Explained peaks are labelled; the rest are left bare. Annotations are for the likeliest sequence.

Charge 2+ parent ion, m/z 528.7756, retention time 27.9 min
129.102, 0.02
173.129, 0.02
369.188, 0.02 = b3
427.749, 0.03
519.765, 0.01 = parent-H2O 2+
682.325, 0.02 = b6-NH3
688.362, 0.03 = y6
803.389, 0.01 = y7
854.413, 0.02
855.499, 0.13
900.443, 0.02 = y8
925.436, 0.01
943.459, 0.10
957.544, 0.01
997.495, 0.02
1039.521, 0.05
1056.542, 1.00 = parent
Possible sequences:
- RPDSSRPEL (prob. 90%)
Molecular formula: C43H73N15O16
Error: +0.6 ppm
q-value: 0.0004
Organism: Homo sapiens
Residues whose order the peaks leave open: S4-L9

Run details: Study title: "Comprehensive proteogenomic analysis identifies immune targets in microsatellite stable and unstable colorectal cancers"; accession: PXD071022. Sample source (organism): Homo sapiens. Experimental condition: material: primary tumor tissue (colon); clinical group: colorectal adenocarcinoma; extract: HLA class I peptides (W6/32 immunoprecipitation). Enzyme: none (no digestion step). What were the spectra measured on? Orbitrap Ascend.